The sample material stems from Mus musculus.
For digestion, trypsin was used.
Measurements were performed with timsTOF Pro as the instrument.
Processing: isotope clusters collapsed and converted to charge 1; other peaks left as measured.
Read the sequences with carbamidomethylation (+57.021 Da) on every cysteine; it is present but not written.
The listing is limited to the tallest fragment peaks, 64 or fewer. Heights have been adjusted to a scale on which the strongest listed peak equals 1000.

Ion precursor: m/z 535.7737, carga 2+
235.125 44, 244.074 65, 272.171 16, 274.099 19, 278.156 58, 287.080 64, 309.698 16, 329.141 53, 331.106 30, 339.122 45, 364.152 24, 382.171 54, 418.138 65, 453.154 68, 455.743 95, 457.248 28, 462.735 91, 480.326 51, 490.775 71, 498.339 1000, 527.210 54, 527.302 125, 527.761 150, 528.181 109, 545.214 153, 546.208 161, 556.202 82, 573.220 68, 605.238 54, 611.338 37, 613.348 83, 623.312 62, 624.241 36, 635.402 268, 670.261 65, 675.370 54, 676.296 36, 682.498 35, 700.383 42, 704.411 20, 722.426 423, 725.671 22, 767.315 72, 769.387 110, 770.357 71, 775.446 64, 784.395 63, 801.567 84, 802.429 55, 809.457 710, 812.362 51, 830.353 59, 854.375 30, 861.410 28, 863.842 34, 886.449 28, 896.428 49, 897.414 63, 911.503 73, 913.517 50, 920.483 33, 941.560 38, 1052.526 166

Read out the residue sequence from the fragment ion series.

With m/z 535.7737 and charge 2+, the precursor has a neutral mass of 1069.533 Da.

y series | from C-terminus | start H2O + H+ (19.018):
y? 498.339: +479.321 = an unread stretch
y? 635.402: +137.063 = H
y? 722.426: +87.024 = S
y? 809.457: +87.031 = S
From the final y ion to the whole peptide (MH+): 261.08 = perhaps C(+57.02) + T, or M(+15.99) + N (order unknown)

Beginning at a proton (1.007), read the b ions from the N-terminus:
b? 670.261: +669.254 = an unread stretch
b? 896.428: +226.167 = possibly L/I + L/I
Subtract the last b ion from the whole peptide (MH+, less water): 156.10 = R

b 670.261 plus y 498.339 differs from the neutral mass plus two protons by 97.05 = P

What the steps support is {261.08}SSHP{226.167}R; they leave the rest open.

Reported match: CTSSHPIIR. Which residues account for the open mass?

C(+57.02)T weighs 261.078, for the gap of 261.08.
II weighs 226.168, for the gap of 226.167.
Total: 1069.534 Da calculated, 1069.533 Da from the precursor.

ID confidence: 99%
Ion assignments:
ion	m/z
b2-18	244.074
b3-18	331.106
b4-18	418.138
y4-18	480.326
y4	498.339
y5	635.402
b6	670.261
y6-18	704.411
y6	722.426
y7	809.457
b8	896.428